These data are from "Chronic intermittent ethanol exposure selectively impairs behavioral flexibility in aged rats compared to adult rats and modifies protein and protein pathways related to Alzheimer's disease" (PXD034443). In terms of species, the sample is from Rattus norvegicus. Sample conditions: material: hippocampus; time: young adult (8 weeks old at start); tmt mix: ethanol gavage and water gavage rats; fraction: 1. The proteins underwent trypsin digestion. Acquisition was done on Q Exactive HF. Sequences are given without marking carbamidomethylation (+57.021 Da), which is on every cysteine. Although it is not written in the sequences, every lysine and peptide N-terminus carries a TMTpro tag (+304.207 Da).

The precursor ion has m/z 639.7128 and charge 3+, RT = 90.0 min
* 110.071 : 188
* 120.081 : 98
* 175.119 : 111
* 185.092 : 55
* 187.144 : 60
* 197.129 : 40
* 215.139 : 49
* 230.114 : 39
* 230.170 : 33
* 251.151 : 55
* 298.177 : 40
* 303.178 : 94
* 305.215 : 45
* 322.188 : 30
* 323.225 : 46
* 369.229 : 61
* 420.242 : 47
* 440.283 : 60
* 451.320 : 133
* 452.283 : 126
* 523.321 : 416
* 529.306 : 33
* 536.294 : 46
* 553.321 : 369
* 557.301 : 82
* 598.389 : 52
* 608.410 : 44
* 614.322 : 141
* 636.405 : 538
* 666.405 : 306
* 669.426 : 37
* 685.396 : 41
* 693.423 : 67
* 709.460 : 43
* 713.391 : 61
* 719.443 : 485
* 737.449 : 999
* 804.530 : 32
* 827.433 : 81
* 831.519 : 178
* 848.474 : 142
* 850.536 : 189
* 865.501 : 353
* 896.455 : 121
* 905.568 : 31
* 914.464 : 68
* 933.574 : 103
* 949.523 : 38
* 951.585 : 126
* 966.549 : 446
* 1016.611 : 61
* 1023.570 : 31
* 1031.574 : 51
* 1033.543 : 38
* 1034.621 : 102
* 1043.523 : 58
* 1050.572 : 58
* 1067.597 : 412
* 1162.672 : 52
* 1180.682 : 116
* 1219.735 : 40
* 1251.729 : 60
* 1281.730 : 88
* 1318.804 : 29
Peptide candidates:
1. FALTLTTQALHIQR (high)
Mods: only the fixed ones | Molecular formula: C81[13C]7H146N22[15N]2O23 | Mass error: -0.1 ppm | Explained intensity: 79% | Bonds covered: 12 of 13 | From protein: sphingosine kinase (Sphk2, A6JB73) | Location: 30-43
Fragment annotation:
- 110.071: imm(H)
- 120.081: imm(F)
- 175.119: y1
- 187.144: internal LT-28
- 197.129: internal LT-18
- 215.139: internal LT
- 230.114: internal TQ
- 251.151: internal LH
- 303.178: y2
- 305.215: tag ion
- 322.188: internal ALH
- 369.229: y6^2
- 452.283: b1
- 523.321: b2
- 536.294: y4-17
- 553.321: y4
- 608.410: a3
- 636.405: b3
- 666.405: y5
- 709.460: a4
- 719.443: b4-18
- 737.449: b4
- 848.474: y7-17
- 850.536: b5
- 865.501: y7
- 933.574: b6-18
- 949.523: y8-17
- 951.585: b6
- 966.549: y8
- 1034.621: b7-18
- 1050.572: y9-17
- 1067.597: y9
- 1162.672: b8-18
- 1180.682: b8
- 1251.729: b9
- 1281.730: y11